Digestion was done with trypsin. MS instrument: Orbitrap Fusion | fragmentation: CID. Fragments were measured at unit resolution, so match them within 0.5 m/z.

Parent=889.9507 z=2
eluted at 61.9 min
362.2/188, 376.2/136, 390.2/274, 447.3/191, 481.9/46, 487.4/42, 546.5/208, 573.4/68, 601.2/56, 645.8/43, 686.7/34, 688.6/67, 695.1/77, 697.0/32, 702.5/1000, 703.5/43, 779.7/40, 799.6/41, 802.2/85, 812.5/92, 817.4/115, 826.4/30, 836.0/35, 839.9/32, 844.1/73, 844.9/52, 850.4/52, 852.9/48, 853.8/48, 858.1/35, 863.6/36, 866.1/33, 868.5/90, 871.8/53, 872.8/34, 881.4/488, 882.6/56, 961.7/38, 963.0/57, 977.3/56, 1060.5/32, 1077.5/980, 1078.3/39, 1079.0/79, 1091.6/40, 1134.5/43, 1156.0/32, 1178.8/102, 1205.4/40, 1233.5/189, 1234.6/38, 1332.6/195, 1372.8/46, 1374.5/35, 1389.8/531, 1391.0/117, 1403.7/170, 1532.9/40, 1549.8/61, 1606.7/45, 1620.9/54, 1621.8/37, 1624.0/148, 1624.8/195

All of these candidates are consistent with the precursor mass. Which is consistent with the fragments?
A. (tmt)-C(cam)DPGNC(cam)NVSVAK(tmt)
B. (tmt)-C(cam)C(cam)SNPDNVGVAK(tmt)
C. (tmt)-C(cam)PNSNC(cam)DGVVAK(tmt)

Chosen: C ((tmt)-C(cam)PNSNC(cam)DGVVAK(tmt)).

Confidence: confident, 99%
Marked peaks:
  362.2 a1
  376.2 y1
  390.2 b1
  447.3 y2
  487.4 b2
  546.5 y3 or y8(2+)
  573.4 a3
  601.2 b3
  702.5 y5
  703.5 y5 isotope
  799.6 y6-H2O
  802.2 b5
  817.4 y6
  881.4 precursor-H2O(2+)
  1060.5 b7-NH3
  1077.5 b7
  1078.3 b7 isotope
  1091.6 y8
  1134.5 b8
  1178.8 y9
  1233.5 b9
  1234.6 b9 isotope
  1332.6 b10
  1372.8 y11-NH3
  1389.8 y11
  1391.0 y11 isotope
  1403.7 b11